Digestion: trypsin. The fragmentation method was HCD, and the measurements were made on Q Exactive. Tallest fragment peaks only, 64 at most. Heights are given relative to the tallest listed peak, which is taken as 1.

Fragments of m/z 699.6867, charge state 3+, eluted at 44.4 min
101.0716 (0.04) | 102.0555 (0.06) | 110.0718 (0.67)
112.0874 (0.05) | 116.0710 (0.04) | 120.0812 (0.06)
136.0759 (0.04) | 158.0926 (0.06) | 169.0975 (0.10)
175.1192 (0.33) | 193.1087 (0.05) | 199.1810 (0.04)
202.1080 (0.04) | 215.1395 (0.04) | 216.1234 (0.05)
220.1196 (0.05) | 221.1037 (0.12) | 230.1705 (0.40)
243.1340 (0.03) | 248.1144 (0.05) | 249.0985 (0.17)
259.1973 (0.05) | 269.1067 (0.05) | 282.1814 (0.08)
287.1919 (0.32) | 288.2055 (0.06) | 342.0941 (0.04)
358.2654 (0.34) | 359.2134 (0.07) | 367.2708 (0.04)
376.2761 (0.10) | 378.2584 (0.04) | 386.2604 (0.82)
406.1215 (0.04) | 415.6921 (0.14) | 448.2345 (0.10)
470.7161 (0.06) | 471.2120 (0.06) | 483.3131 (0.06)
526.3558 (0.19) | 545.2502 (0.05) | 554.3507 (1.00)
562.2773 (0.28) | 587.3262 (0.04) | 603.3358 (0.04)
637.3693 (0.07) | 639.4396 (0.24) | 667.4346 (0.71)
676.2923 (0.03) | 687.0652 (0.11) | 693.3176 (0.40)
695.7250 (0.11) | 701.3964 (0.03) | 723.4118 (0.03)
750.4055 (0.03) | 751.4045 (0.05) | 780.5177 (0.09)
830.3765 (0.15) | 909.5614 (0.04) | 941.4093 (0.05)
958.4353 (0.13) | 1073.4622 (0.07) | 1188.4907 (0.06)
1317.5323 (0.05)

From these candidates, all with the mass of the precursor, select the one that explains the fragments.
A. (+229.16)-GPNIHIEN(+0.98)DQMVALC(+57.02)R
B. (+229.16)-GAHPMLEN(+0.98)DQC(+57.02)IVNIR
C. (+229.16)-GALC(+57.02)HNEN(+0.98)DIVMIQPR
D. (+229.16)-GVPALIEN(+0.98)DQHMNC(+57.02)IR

D, which is (+229.16)-GVPALIEN(+0.98)DQHMNC(+57.02)IR. The counts of b and y ions that match are 3 for A, 3 for B, 2 for C and 18 for D.

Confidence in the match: 99%
Fragment ions: imm. Q = 101.0716; imm. E = 102.0555; imm. H = 110.0718; imm. R-NH3 = 112.0874; y1-NH3 = 158.0926; internal PA = 169.0975; y1 = 175.1192; internal IE-CO = 215.1395; intact tag = 230.1705; internal IE = 243.1340; a1 = 259.1973; internal HM = 269.1067; internal PAL = 282.1814; b1 = 287.1919; y2 = 288.2055; a2 = 358.2654; b2 = 386.2604; internal MNC(+57.02) = 406.1215; y6^2+ = 415.6921; y3 = 448.2345; y7-NH3^2+ = 471.2120; b3 = 483.3131; a4 = 526.3558; y4-NH3 = 545.2502; b4 = 554.3507; y4 = 562.2773; a5 = 639.4396; b5 = 667.4346; y5-NH3 = 676.2923; y5 = 693.3176; b6 = 780.5177; y6 = 830.3765; b7 = 909.5614; y7-NH3 = 941.4093; y7 = 958.4353; y8 = 1073.4622; y9 = 1188.4907; y10 = 1317.5323